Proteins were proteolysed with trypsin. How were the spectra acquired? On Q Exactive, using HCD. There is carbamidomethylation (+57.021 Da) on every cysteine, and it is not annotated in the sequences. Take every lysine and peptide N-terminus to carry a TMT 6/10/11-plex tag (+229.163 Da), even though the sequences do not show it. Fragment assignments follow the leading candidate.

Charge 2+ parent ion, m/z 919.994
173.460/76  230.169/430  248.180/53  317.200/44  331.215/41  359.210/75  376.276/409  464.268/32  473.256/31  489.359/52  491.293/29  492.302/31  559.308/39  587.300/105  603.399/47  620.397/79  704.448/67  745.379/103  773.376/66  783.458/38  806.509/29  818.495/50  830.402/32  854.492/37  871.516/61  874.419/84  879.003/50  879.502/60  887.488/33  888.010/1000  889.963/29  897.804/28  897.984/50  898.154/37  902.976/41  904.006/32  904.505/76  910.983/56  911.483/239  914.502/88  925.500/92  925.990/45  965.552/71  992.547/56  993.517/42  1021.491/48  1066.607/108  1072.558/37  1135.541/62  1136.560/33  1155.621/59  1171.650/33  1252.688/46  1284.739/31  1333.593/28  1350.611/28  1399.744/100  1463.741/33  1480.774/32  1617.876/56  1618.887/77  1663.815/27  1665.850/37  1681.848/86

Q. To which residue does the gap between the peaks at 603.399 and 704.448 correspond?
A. Observed 101.049, residue mass 101.048, matched to threonine (T).

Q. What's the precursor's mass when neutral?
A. With 1.00728 as the proton mass, (m/z − 1.00728) × 2 = 1837.973 Da.

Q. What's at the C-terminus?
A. K, lysine.

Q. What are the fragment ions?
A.
y1 +K	376.276
y2 +L	489.359
y3 +N	603.399
y4 +T	704.448
y5 +N	818.495
y6 +F	965.552
y7 +T	1066.607
y8 +W	1252.688
y10 +NN	1480.774
b1 +E	359.210
b2 +N	473.256
b3 +N	587.300
b4 +W	773.376
b5 +T	874.419
b6 +F	1021.491
b7 +N	1135.541
b9 +TN	1350.611
y10-NH3	1463.741
b9-NH3	1333.593
a1	331.215
a3	559.308
a4	745.379
prec-H2O²⁺	910.983
prec-NH3²⁺	911.483
intact tag	230.169

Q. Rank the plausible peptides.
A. ENNWTFNTNLK [confident]

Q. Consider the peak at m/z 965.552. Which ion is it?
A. Peak m/z 965.552 -> y6: the last 6 residues (FNTNLK), charge 1+.

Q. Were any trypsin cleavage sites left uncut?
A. No missed sites.